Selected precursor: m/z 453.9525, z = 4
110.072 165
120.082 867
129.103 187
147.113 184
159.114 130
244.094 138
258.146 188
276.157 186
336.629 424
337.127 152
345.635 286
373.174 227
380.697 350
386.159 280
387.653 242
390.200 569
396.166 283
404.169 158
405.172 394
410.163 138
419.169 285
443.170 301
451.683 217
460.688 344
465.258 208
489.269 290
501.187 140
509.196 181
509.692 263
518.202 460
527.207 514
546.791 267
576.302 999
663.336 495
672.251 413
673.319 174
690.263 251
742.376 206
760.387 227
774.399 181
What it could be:
* EHHN[Deamidated]GNFTDPSSVNEK, high, 85%
* EHHNGN[Deamidated]FTDPSSVNEK, very low, 15%
Modifications: deamidation on N4
Intensity explained: 75%
Bond coverage: 10 of 15
Protein: Vacuole membrane protein 1 (VMP1, Q96GC9)
Location: 18-33
Measured neutral mass: 1811.781 Da
Order not fixed by the main ion series: E1-H3, N4-N6, T8-D9
Annotated peaks for the leading candidate: 110.072 imm. H, 120.082 imm. F, 129.103 y1-H2O+, 147.113 y1+, 244.094 int NE, 258.146 y2-H2O+, 276.157 y2+, 336.629 b6-H2O++, 345.635 b6++, 373.174 y3-NH3+, 380.697 y7++, 386.159 b3-H2O+, 390.200 y3+, 404.169 b3+, 410.163 b7-H2O++, 419.169 b7++, 460.688 b8-H2O++, 489.269 y4+, 501.187 b4-H2O+, 518.202 b9-H2O++, 527.207 b9++, 576.302 y5+, 663.336 y6+, 672.251 b6-H2O+, 690.263 b6+, 742.376 y7-H2O+, 760.387 y7+

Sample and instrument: This sample is of Homo sapiens origin. Proteolysis was carried out with trypsin. Tandem mass spectra were obtained by HCD.